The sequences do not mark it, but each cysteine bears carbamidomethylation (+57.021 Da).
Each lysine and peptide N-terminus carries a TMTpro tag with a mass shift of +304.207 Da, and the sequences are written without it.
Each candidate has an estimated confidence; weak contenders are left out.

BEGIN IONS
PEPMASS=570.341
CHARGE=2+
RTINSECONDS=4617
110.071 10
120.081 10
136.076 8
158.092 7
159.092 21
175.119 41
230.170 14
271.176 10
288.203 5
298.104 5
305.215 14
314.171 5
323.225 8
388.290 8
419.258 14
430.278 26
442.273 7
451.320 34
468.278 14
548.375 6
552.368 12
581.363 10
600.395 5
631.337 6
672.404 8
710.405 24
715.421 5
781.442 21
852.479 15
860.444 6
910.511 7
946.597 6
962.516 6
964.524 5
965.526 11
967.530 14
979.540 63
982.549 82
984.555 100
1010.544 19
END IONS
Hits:
  YLEAAIR	0.60
  YLEAALR	0.25
  YIEAAIR	0.10
Leucine and isoleucine cannot be told apart here.
Matched peaks (best match): 136.08 (imm. Y), 158.09 (y1-NH3), 175.12 (y1), 271.18 (y2-NH3), 288.20 (y2), 305.22 (intact tag), 314.17 (int. LEA), 430.28 (y4), 468.28 (b1), 581.36 (b2), 672.40 (y6), 710.41 (b3), 781.44 (b4), 852.48 (b5)

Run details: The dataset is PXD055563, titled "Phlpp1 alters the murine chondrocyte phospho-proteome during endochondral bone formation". The sample is from Mus musculus. Sample conditions: material: chondrocytes; extract: total protein (unenriched); fraction: 07. Protease for the digest: trypsin. Source instrument: Orbitrap Fusion Lumos.